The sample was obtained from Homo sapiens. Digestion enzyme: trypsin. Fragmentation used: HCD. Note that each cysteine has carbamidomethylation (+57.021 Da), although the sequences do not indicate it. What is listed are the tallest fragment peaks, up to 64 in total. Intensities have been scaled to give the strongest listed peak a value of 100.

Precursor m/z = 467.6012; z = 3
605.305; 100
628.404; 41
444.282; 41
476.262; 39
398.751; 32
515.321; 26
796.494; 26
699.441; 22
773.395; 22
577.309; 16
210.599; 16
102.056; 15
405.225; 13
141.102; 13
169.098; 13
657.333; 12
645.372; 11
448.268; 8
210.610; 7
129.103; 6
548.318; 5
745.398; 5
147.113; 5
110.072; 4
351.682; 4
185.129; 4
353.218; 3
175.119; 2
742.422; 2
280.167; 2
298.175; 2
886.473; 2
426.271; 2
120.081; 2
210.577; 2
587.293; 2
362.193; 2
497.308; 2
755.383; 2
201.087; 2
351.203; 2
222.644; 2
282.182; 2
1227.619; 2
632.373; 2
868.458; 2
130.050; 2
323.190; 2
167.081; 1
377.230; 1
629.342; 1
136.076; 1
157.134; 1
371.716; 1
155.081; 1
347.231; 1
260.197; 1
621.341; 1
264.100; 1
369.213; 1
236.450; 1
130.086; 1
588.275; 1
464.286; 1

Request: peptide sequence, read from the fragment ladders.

For precursor m/z 467.6012 and charge 3+: neutral mass 1399.782 Da.

y-ion ladder, read starting at the C-terminus, from H2O plus a proton (19.018):
y1 147.113: +128.095 = K
y2 260.197: +113.084 = L/I
y3 347.231: +87.034 = S
y4 444.282: +97.051 = P
y5 515.321: +71.039 = A
y6 628.404: +113.083 = L/I
y7 699.441: +71.037 = A
y8 796.494: +97.053 = P
The gap from the last y ion to the whole peptide (MH+) is 604.30, which corresponds to an unread stretch

b ladder (N-terminus first), start = proton (1.007):
b 405.225: +404.218 = an unread stretch
b 476.262: +71.037 = A
b 605.305: +129.043 = E
b 773.395: +168.090 = maybe A + P; order not shown
b 886.473: +113.078 = L/I

Putting the steps together: [404.218 Da]AEPALAPSLK. This is not a full sequence. L = Leu or Ile.

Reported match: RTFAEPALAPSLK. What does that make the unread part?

RTF accounts for the 404.218 gap (calc. 404.217).
The whole peptide comes to 1399.782 Da, against 1399.782 measured.

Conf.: 0.99
Fragment matches: 605.305 b5 | 628.404 y6 | 444.282 y4 | 476.262 b4 | 398.751 y8(2+) | 515.321 y5 | 796.494 y8 | 699.441 y7 | 773.395 b7 | 577.309 a5 | 102.056 immonium E | 405.225 b3 | 141.102 internal PA-CO | 169.098 internal PA | 448.268 a4 | 129.103 y1-H2O | 745.398 a7 | 147.113 y1 | 351.682 b6(2+) | 185.129 internal AL | 353.218 internal PALA | 280.167 internal PSL-H2O | 298.175 internal PSL | 886.473 b8 | 426.271 y4-H2O | 120.081 immonium F | 587.293 b5-H2O | 497.308 y5-H2O | 755.383 b7-H2O | 201.087 internal AE | 222.644 y4(2+) | 282.182 internal PAL | 377.230 a3 | 157.134 internal AL-CO | 347.231 y3 | 260.197 y2 | 369.213 internal LAPS | 130.086 y1-NH3 | 588.275 b5-NH3